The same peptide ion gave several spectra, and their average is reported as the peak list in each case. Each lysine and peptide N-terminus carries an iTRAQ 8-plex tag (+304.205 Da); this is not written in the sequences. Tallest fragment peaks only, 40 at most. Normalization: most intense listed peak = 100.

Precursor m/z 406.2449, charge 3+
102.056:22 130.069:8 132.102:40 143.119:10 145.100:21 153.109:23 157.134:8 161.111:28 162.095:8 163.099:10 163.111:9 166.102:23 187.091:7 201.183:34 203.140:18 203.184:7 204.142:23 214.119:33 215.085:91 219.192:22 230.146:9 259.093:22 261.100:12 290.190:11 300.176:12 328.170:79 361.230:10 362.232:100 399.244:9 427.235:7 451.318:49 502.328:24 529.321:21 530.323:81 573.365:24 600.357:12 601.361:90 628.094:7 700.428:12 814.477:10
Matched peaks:
y(1) +I	132.102
y(2) +A	203.140
b(1) +G	362.232
b(3) +PA	530.323
b(4) +A	601.361
b(5) +V	700.428
b(6) +N	814.477
a(3)	502.328
a(4)	573.365
Peptide candidates:
- GPAAVNVTAI 99%
Modifications: only the fixed ones; Formula: C47[13C]7H93N14[15N]O16; Share of listed intensity explained: 38%; Cleavages seen: 7 of 9; Protein match: Cold shock-like protein CspC (cspC, P0A9Y6); Protein's organism: Escherichia coli; Order not shown by the fragments: P2-A3, V7-T8

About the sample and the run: Origin (species): Escherichia coli. Peptide fragmentation: HCD.